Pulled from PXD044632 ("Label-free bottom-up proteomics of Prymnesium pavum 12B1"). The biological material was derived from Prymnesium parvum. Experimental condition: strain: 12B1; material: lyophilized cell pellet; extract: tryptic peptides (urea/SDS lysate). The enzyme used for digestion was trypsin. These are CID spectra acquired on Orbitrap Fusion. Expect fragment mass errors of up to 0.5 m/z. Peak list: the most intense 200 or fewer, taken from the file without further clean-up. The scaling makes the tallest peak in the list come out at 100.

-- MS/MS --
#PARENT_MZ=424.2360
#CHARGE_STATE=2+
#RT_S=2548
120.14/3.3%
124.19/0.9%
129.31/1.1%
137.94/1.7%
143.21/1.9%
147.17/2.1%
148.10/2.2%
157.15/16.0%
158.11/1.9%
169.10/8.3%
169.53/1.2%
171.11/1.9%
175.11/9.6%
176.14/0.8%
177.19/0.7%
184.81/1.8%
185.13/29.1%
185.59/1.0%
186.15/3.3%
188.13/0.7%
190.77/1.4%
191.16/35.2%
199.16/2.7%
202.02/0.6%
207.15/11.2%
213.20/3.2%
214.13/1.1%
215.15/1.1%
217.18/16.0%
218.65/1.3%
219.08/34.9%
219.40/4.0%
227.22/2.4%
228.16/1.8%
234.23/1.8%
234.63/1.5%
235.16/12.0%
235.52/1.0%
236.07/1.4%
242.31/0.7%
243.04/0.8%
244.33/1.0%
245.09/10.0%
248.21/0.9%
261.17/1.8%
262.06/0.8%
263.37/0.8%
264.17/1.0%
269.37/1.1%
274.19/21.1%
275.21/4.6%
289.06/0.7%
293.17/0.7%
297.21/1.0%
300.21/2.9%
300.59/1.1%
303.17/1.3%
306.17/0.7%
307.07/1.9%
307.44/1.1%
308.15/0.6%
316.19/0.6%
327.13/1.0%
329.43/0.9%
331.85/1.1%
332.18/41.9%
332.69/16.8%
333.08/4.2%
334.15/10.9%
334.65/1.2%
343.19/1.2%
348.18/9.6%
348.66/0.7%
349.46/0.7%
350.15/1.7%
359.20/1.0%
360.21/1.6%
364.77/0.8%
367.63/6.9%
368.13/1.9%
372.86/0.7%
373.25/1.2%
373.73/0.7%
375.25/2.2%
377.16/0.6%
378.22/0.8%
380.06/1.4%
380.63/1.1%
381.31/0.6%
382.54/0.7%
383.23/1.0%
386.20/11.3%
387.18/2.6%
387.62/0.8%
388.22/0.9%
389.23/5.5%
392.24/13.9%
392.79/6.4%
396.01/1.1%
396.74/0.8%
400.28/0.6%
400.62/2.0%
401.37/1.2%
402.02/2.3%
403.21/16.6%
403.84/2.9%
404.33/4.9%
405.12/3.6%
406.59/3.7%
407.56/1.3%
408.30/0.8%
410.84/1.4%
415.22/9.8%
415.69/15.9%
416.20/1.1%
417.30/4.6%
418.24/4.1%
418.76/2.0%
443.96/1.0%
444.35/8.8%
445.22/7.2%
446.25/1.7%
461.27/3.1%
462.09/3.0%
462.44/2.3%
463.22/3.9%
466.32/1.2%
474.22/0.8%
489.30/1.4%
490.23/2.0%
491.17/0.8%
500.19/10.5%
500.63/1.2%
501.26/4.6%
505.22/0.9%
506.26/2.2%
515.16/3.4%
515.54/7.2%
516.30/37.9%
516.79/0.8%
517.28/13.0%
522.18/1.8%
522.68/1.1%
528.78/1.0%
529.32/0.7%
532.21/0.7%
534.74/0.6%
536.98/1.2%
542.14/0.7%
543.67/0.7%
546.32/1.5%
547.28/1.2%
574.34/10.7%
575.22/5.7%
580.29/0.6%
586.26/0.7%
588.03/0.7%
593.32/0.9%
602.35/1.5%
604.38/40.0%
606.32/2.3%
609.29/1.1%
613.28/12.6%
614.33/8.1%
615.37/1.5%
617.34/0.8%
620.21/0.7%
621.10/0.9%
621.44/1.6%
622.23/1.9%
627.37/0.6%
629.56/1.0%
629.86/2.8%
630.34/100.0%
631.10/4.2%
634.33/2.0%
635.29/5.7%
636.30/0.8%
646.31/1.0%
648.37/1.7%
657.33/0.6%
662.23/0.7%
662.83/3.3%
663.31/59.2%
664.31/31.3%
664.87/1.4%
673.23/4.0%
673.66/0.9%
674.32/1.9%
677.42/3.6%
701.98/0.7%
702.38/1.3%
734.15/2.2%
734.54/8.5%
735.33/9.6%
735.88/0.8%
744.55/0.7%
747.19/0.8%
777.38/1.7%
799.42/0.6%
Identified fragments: 175.11 is y1 +R, 274.19 is y2 +V, 403.21 is y3 +E, 516.30 is y4 +I, 663.31 is y5 +M(+15.99), 734.54 is y6 +A, 185.13 is b2 +LA, 332.18 is b3 +M(+15.99), 574.34 is b5 +IE, 386.20 is y3-NH3, 417.30 is a4, 157.15 is a2 or y1-H2O, 415.22 is precursor-H2O 2+, 387.18 is y3-NH3 iso1, 664.31 is y5 iso1
Potential peptides:
1. LAM(+15.99)IEVR 0.95
Measured neutral mass: 846.457 Da
Order taken from the database: none